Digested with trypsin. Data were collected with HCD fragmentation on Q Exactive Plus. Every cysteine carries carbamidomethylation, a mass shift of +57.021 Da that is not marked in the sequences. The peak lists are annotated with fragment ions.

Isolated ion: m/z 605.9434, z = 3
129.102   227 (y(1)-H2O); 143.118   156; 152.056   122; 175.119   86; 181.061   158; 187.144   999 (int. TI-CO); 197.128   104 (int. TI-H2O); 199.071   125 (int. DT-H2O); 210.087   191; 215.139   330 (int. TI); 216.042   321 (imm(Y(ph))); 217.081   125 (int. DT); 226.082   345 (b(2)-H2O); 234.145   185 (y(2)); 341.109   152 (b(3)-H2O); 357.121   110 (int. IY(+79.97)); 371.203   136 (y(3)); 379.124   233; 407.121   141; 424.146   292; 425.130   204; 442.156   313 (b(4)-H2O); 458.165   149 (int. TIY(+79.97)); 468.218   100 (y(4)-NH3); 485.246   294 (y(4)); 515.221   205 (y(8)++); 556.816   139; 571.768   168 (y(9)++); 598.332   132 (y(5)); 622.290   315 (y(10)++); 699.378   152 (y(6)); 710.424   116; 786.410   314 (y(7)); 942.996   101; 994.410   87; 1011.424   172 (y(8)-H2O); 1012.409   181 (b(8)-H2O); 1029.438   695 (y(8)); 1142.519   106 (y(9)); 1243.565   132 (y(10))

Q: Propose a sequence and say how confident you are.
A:
* ENDTITIY(+79.97)STINHSK	0.99

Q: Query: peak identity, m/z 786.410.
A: The ion observed at m/z 786.410 is y(7). It represents the last 7 residues (STINHSK), charge 1+.

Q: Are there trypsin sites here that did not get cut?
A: None.

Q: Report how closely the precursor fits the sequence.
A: -0.2 ppm, based on a calculated m/z of 605.9435.

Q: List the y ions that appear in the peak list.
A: y2, y3, y4, y5, y6, y7, y8, y9 and y10.